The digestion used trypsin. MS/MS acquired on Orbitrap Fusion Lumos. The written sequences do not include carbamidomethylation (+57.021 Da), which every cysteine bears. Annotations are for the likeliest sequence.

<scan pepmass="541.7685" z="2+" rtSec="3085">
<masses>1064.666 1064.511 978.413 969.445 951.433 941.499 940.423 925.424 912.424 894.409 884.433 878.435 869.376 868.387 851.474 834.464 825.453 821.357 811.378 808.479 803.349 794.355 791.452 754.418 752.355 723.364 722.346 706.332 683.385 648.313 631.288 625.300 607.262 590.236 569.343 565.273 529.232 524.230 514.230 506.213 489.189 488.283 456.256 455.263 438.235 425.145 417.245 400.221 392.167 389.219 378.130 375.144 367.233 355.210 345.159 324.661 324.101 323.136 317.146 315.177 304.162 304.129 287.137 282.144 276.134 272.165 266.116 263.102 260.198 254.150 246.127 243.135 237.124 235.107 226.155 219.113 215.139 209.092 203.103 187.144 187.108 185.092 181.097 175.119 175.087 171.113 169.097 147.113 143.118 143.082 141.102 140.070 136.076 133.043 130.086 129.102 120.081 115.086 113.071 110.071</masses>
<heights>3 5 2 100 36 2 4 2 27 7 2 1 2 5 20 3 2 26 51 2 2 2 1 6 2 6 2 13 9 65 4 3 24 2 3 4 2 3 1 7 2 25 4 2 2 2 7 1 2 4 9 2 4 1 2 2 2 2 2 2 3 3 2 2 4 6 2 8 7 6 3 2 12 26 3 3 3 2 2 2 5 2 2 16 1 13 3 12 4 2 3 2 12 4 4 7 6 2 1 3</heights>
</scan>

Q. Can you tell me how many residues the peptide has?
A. Its length is 9 residues.

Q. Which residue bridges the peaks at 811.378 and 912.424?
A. The gap comes to 101.046. The residue that fits is threonine (T), residue mass 101.048.

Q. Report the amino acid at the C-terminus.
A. It is arginine (R).

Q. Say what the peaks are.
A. y(1) = 175.119 | y(2) = 304.162 | y(3) = 417.245 | y(4) = 488.283 | y(5) = 648.313 | y(5) 2+ = 324.661 | y(6) = 811.378 | y(7) = 912.424 | y(8) = 969.445 | b(2) = 171.113 | y(2)-NH3 = 287.137 | y(3)-NH3 = 400.221 | y(5)-NH3 = 631.288 | y(6)-NH3 = 794.355 | y(7)-H2O = 894.409 | y(8)-H2O = 951.433 | b(3)-H2O = 254.150 | a(2) = 143.118 | internal LE-CO = 215.139 | internal LE = 243.135 | internal YC = 324.101 | internal CAL = 345.159 | imm(C(cam)) = 133.043 | imm(Y) = 136.076

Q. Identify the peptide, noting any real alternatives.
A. IGTYCALER - secure
Probable second peptide in the scan: DFDVTNCGR, 2+, precursor 542.23. Ions: b(2) = 263.102 | b(3) = 378.130 | y(4) = 506.213 | y(5) = 607.262 | y(6) = 706.332 | y(7) = 821.357